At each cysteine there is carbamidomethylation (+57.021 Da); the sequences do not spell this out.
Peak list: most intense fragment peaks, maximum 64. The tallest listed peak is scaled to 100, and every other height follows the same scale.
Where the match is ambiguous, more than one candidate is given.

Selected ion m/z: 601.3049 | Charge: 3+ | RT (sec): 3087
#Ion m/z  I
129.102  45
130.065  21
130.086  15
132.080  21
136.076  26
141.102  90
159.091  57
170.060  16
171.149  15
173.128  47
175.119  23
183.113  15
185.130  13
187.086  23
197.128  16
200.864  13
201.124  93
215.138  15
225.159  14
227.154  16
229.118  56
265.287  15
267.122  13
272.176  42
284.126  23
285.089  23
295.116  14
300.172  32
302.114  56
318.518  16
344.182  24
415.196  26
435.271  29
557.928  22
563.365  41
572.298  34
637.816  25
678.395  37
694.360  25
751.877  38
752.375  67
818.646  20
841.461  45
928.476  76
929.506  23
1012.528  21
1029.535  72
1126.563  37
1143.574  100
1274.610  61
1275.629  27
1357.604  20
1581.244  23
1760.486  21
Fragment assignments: y1 +R (175.119), y3 +FI (435.271), y4 +K (563.365), y5 +D (678.395), y6 +Y (841.461), y7 +S (928.476), y8 +T (1029.535), y9 +N (1143.574), y9²⁺ (572.298), y10 +M (1274.610), y10²⁺ (637.816), y11²⁺ +L (694.360), y12²⁺ +D (751.877), b2 +IW (300.172), b3 +D (415.196), y8-NH3 (1012.528), y9-NH3 (1126.563), a2 (272.176), int(DL-CO) (201.124), int(DL) (229.118), int(WD) (302.114), immonium Y (136.076), immonium W (159.091), y12²⁺+i (752.375)
Likeliest peptide: IWDLMNTSYDKFIR
Conf.: almost certain
Close rivals: none
Calculated monoisotopic mass: 1800.8869 Da
Precursor mass error: +3.3 ppm
Bonds covered: 11 of 13
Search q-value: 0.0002
Species: Anaerostipes caccae

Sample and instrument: The study covers Anaerostipes caccae and Pseudoramibacter alactolyticus. Experimental condition: material: cells; time: mid-exponential phase. Digestion was done with trypsin. Setup: Q Exactive, HCD.